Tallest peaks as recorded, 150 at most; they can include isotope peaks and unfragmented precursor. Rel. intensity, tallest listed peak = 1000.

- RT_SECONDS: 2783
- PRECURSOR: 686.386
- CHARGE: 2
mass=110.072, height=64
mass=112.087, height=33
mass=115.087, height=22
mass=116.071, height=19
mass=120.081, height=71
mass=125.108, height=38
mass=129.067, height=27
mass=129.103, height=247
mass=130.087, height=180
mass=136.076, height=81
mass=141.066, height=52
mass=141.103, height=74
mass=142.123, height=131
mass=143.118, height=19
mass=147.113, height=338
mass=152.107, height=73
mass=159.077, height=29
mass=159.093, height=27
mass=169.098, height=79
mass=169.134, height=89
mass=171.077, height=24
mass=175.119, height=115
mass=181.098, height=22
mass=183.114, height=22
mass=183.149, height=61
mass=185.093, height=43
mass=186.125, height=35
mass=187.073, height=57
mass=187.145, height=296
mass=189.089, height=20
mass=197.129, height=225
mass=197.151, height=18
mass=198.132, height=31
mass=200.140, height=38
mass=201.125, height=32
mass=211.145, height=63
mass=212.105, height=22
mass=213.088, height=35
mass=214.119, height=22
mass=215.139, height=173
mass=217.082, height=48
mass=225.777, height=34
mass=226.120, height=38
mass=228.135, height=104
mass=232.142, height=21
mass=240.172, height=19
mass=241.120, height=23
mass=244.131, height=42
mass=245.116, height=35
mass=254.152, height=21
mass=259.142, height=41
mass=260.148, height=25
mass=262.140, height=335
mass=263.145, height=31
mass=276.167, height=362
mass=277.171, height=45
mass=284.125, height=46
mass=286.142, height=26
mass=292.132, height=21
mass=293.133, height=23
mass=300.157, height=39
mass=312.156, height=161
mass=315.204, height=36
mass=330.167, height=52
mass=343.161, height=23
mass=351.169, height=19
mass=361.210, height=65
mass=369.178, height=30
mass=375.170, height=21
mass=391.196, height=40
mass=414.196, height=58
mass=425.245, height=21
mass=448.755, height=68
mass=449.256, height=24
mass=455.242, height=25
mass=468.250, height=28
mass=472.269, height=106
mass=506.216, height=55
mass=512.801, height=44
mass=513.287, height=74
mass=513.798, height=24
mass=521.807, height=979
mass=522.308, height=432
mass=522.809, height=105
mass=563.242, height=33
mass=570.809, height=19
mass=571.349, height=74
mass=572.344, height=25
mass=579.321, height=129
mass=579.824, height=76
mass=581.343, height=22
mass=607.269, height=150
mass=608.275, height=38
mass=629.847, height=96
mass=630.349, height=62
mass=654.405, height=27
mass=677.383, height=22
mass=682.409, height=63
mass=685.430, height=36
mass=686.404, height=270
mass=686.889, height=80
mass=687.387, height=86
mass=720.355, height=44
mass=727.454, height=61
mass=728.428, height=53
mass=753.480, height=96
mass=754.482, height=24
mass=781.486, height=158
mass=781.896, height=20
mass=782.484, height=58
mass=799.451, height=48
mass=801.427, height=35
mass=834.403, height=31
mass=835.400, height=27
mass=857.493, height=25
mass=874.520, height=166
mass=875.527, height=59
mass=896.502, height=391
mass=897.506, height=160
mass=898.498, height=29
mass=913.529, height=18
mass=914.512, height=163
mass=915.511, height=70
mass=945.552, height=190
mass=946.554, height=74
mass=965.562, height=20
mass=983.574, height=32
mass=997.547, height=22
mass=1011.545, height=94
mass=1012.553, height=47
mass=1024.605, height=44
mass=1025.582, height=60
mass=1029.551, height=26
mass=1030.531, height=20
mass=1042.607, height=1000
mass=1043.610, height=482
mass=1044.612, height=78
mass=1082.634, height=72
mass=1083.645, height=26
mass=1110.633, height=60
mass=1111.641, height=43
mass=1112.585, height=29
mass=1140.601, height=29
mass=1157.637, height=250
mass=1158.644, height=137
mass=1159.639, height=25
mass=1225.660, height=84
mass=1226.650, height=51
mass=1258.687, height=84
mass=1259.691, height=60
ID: LTDPAFRPLVDK
ID confidence: confident
Runners-up: n/a
Mods: none
Chemical formula: C63H102N16O18
Share of listed intensity explained: 62%
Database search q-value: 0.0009
Specificity: one end was not made by the enzyme
Order not shown by the fragments: P8-L9
Peak annotations:
1042.607 y9
521.807 y9^2
1043.610 y9+i
522.308 y9^2+i
147.113 y1
262.140 y2
187.145 a2
1157.637 y10
129.103 y1-H2O
197.129 b2-H2O
945.552 y8
130.087 y1-NH3
215.139 b2
874.520 y7
312.156 b3-H2O
1158.644 y10+i
579.321 y10^2
472.269 int PAFR
522.809 y9^2+2i
629.847 y11^2
1225.660 b11
1258.687 y11
169.098 int PA
1044.612 y9+2i
579.824 y10^2+i
571.349 y5
141.103 int PA-CO
946.554 y8+i
1082.634 a10
120.081 imm F
361.210 y3
682.409 int PAFRPL
211.145 int PL
630.349 y11^2+i
727.454 y6
183.149 int PL-CO
1259.691 y11+i
1110.633 b10
1025.582 y9-NH3
875.527 y7+i
330.167 b3
217.082 int TD
284.125 int DPA
1024.605 y9-H2O
512.801 y9-H2O^2
185.093 int DP-CO
1111.641 b10+i
244.131 y2-H2O
245.116 y2-NH3
801.427 b7
213.088 int DP
112.087 imm R-NH3
263.145 y2+i
198.132 b2-H2O+i
1140.601 y10-NH3
1083.645 a10+i
1159.639 y10+2i
857.493 y7-NH3
677.383 precursor-H2O^2
189.089 int TD-CO
570.809 y10-NH3^2

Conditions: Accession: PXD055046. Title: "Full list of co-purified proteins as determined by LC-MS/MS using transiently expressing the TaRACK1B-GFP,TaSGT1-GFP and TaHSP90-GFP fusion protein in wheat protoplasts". Species sampled: Triticum aestivum. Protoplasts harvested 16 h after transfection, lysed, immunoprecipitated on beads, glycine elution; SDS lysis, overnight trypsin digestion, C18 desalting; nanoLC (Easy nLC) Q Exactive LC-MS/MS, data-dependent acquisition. Sample conditions: material: protoplasts; genotype: transient expression of TaSGT1-GFP; treatment: bait TaSGT1-GFP; time: 16 h after transfection; extract: immunoprecipitation eluate. The protease used was trypsin. Fragmentation | HCD.